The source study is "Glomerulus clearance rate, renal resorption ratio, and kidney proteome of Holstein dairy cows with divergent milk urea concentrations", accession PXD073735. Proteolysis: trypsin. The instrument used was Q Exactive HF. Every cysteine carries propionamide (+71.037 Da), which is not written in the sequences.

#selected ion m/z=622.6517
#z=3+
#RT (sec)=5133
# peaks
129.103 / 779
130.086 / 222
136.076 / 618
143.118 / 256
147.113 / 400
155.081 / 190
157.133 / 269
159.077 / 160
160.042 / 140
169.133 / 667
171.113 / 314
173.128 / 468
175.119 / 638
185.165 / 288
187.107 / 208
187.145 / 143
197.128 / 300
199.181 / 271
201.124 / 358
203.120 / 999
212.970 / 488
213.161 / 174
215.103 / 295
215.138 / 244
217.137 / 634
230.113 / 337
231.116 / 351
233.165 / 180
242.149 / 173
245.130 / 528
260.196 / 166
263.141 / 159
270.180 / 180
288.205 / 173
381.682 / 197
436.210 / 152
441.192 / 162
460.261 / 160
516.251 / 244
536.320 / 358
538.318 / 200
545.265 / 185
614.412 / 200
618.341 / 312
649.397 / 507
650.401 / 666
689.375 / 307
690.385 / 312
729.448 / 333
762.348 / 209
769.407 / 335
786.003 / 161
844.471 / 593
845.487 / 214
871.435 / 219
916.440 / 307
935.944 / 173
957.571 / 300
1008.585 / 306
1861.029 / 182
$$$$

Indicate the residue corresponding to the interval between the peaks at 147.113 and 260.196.
The distance between the peaks is 113.083, which fits the residue mass of leucine or isoleucine (L/I), 113.084.

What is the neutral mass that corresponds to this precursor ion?
1864.933 Da, found by subtracting 1.00728 from the m/z and multiplying the difference by 3.

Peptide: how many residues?
Residues: 16.

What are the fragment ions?
147.113 y1 +K, 260.196 y2 +L, 614.412 y5 +LLQ, 729.448 y6 +D, 844.471 y7 +D, 957.571 y8 +L, 231.116 b2 +MV, 516.251 b5 +VDA, 762.348 b7 +VM[Oxidation], 129.103 y1-H2O, 130.086 y1-NH3, 203.120 a2

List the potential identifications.
MVVDAVM[Oxidation]M[Oxidation]LDDLLQLK [very strong]